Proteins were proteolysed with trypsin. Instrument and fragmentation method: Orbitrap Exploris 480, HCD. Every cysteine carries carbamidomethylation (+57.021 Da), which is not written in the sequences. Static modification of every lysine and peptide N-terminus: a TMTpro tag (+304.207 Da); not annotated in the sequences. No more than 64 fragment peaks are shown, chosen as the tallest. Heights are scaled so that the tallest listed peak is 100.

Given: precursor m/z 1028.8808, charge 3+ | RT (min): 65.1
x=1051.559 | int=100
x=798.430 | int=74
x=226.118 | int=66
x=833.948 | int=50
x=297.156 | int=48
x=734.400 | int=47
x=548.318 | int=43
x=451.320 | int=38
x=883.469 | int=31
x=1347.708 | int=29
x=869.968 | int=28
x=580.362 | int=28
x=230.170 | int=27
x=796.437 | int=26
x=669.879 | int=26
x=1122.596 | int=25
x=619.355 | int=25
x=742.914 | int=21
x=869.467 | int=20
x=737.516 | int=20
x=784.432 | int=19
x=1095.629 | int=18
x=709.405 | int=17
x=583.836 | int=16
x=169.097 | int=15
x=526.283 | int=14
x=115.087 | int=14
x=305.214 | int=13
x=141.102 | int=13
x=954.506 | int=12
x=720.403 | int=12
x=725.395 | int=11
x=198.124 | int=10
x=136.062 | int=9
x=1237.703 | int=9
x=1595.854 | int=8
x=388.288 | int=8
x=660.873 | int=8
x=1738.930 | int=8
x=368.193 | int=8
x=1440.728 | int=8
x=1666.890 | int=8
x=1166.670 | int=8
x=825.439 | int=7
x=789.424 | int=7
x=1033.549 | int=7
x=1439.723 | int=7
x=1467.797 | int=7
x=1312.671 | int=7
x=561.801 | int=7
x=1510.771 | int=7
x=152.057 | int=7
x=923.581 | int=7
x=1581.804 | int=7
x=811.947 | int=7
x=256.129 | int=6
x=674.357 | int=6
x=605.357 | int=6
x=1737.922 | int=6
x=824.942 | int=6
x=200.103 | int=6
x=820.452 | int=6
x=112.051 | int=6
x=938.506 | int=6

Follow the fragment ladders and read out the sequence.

Precursor record: m/z 1028.8808 | charge 3+ | neutral mass 3083.621 Da.

y ladder (C-terminus first), start = water + proton (19.018):
y1 451.320: +432.302 = K(+304.21)
y2 580.362: +129.042 = E
y3 709.405: +129.043 = E
y4 796.437: +87.032 = S
y5 883.469: +87.032 = S
y6 954.506: +71.037 = A
y7 1051.559: +97.053 = P
y8 1122.596: +71.037 = A
y10 1347.708: +225.112 = tentatively P + Q, order unknown
From the final y ion to the whole peptide (MH+): 1736.92 = an unresolved gap

Reading the b ions from the N-terminus, with a proton (1.007) as the start:
b1 737.516: +736.509 = K(+304.21) with the terminal +304.21
b(n) 923.581: +186.065 = tentatively W, or A + D, or E + G, order unknown
b(n) 1095.629: +172.048 = tentatively D + G, order unknown
b(n) 1166.670: +71.041 = A
b(n) 1237.703: +71.033 = A
b(n) 1467.797: +230.094 = tentatively E + T, or M + V, order unknown
b(n) 1595.854: +128.057 = Q
b(n) 1666.890: +71.036 = A
b(n) 1737.922: +71.032 = A

That gives K<gap 186.065><gap 172.048>AA<gap 230.094>QAA<gap 225.112>APASSEEK; these steps do not settle the rest.

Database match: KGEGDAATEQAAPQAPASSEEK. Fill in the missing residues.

GE weighs 186.064, for the gap of 186.065.
GD weighs 172.048, for the gap of 172.048.
TE weighs 230.090, for the gap of 230.094.
PQ weighs 225.111, for the gap of 225.112.
Its calculated mass is 3083.619 Da, and the precursor gives 3083.621.

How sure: 99%
Fragment assignments: 141.102 -> internal-AP-28 | 169.097 -> internal-AP | 198.124 -> internal-PQ-28 | 200.103 -> internal-QA | 226.118 -> internal-PQ | 256.129 -> internal-PAS | 297.156 -> internal-APQ | 305.214 -> cleaved tag | 368.193 -> internal-QAAP | 451.320 -> y1 | 526.283 -> y7^2 | 548.318 -> b5^2 | 561.801 -> y8^2 | 580.362 -> y2 | 583.836 -> b6^2 | 619.355 -> b7^2 | 660.873 -> b8-18^2 | 669.879 -> b8^2 | 674.357 -> y10^2 | 709.405 -> y3 | 725.395 -> b9-18^2 | 734.400 -> b9^2 | 737.516 -> b1 | 789.424 -> b10-18^2 | 796.437 -> y4 | 798.430 -> b10^2 | 824.942 -> b11-18^2 | 825.439 -> b11-17^2 | 833.948 -> b11^2 | 869.467 -> b12^2 | 869.968 -> b12^2 13C | 883.469 -> y5 | 923.581 -> b3 | 954.506 -> y6 | 1033.549 -> y7-18 | 1051.559 -> y7 | 1095.629 -> b5 | 1122.596 -> y8 | 1166.670 -> b6 | 1237.703 -> b7 | 1347.708 -> y10 | 1467.797 -> b9 | 1595.854 -> b10 | 1666.890 -> b11 | 1737.922 -> b12 | 1738.930 -> b12 13C